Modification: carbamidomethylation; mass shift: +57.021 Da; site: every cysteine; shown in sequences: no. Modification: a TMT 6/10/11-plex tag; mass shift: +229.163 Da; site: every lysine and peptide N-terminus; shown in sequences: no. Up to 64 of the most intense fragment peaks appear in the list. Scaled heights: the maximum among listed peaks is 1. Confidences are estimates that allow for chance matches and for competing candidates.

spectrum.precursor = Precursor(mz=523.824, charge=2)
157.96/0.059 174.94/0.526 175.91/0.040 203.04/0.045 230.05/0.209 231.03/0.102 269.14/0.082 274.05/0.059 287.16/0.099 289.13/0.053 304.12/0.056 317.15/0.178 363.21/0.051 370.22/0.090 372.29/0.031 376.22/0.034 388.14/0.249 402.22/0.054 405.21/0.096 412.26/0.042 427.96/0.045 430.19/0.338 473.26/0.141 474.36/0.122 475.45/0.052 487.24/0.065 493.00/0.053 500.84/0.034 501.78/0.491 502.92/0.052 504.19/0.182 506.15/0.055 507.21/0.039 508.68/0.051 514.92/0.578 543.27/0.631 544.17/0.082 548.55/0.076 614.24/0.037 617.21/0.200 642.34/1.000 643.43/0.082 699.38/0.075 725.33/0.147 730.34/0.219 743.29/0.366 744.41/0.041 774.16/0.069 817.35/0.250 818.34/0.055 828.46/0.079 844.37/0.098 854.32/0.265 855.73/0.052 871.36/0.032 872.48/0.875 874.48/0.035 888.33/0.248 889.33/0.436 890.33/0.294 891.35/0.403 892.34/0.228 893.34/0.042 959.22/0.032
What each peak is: 174.94 = y1+ +R; 304.12 = y2+ +E; 405.21 = y3+ +T; 504.19 = y4+ +V; 617.21 = y5+ +I; 730.34 = y6+ +L; 317.15 = b1+ +S; 430.19 = b2+ +L; 543.27 = b3+ +I; 642.34 = b4+ +V; 743.29 = b5+ +T; 872.48 = b6+ +E; 157.96 = y1-NH3+; 388.14 = y3-NH3+; 487.24 = y4-NH3+; 412.26 = b2-H2O+; 725.33 = b5-H2O+; 289.13 = a1+; 402.22 = a2+; 514.92 = parent-H2O++; 544.17 = b3+ isotope; 643.43 = b4+ isotope; 744.41 = b5+ isotope
Best hit: SLIVTER
Probability correct: 99%
Other candidates: none in contention
Elemental formula: C43[13C]4H84N11[15N]O14 | Intensity explained: 56% | Source protein: Desmoglein-2 (DSG2, Q14126) | Residues: 960-966 | Species: Homo sapiens | Observed mass: 1045.633 Da | Order not shown by the fragments: none

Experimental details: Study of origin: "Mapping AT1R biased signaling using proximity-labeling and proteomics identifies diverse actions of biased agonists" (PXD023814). Sample species: Homo sapiens. Sample conditions: material: cells (streptavidin-enriched proximity-labeled proteins); genotype: doxycycline-inducible AT1R-APEX overexpression; extract: biotin-streptavidin enrichment; method: TMT multiplexed labeling, Orbitrap. Cleaved with trypsin. Fragmentation mode: CID. Fragment m/z values are accurate only to about 0.5.